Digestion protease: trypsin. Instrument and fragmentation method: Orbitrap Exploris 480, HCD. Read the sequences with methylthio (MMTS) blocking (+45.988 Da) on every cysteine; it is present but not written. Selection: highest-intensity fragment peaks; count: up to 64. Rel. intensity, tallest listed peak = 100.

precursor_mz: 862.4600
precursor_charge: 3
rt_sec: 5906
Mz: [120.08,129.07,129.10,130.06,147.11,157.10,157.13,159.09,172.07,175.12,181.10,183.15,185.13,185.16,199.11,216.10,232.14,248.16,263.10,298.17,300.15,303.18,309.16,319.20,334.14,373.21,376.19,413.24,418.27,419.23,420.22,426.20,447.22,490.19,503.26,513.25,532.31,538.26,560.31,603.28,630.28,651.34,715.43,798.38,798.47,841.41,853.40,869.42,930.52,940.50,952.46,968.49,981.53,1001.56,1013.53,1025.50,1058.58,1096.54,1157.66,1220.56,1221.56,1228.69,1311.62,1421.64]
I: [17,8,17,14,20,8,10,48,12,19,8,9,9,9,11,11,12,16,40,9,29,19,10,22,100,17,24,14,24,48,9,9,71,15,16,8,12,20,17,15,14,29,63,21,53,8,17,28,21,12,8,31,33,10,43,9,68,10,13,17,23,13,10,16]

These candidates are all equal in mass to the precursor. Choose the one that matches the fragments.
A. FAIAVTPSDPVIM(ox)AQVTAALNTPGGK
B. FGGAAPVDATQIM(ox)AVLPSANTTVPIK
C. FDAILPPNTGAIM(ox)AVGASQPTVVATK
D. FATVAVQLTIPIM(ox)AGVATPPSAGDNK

Option C.

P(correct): 99%
Fragment ions:
- 120.08: F immonium
- 129.07: internal-GA
- 129.10: y1-H2O
- 147.11: y1
- 157.10: internal-VG
- 157.13: internal-AI-CO
- 181.10: internal-PT-H2O
- 185.13: internal-AI
- 199.11: internal-PT
- 216.10: internal-NT
- 248.16: y2
- 263.10: b2
- 298.17: internal-PTV
- 300.15: internal-DAI
- 309.16: internal-PPN
- 319.20: y3
- 334.14: b3
- 413.24: y8-H2O++
- 418.27: y4
- 419.23: a4
- 447.22: b4
- 532.31: a5
- 538.26: internal-PPNTGA
- 560.31: b5
- 715.43: y7
- 930.52: y9
- 981.53: y21-CH4SO++
- 1001.56: y10
- 1013.53: y21++
- 1058.58: y11
- 1157.66: y12
- 1228.69: y13